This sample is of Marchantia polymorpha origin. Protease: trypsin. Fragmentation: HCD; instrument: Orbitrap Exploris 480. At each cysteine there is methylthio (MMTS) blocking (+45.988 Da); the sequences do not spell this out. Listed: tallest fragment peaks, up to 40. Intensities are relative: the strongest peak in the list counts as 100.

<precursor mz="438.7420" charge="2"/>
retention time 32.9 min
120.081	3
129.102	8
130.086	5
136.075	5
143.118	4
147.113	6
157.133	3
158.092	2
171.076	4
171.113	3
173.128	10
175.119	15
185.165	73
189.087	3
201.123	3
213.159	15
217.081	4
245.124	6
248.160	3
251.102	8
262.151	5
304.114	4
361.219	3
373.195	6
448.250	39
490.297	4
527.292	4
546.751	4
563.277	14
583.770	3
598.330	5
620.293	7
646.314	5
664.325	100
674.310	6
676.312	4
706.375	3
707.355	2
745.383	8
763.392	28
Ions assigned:
y1 +R 175.119
y2 +S 262.151
y3 +V 361.219
y4 +S 448.250
y5 +D 563.277
y6 +T 664.325
y7 +V 763.392
b2 +LV 213.159
y1-NH3 158.092
y2-NH3 245.124
y6-H2O 646.314
y7-H2O 745.383
y7-H2O^2+ 373.195
a2 185.165
internal VT-CO 173.128
internal TD-CO 189.087
internal VT 201.123
internal TD 217.081
internal TDS 304.114
Rank 1: LVTDSVSR 0.99
Modifications: none
Chemical formula: C36H65N11O14
Precursor error: -2.0 ppm
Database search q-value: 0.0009
Organism: Marchantia polymorpha
Neutral mass: 875.469 Da
Cleavage: one end was not made by the enzyme